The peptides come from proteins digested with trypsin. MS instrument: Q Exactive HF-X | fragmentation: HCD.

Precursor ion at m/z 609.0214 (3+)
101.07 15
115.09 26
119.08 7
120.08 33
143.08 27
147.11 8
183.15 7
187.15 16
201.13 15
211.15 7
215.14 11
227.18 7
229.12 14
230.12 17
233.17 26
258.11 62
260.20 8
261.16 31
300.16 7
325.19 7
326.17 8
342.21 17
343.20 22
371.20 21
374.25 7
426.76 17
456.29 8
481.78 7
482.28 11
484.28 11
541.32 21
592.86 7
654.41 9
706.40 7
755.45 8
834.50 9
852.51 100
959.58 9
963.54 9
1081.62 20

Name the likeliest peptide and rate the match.
AADLLFLTQPTISGHIK (prob. 99%)

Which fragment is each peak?
y1 (147.11), y2 (260.20), y5 (541.32), y6 (654.41), y7 (755.45), y8 (852.51), y8 2+ (426.76), y10 (1081.62), b2 (143.08), b3 (258.11), b4 (371.20), b5 (484.28), y8-H2O (834.50), y9-NH3 (963.54), y9-H2O 2+ (481.78), y9-NH3 2+ (482.28), a2 (115.09), a3 (230.12), a4 (343.20), a5 (456.29), int. LT-CO (187.15), int. IS (201.13), int. LT (215.14), int. LL (227.18), int. DL (229.12), int. LF-CO (233.17), int. LF (261.16), int. ADL (300.16), int. DLL (342.21), int. LLF (374.25), immonium Q (101.07), immonium F (120.08)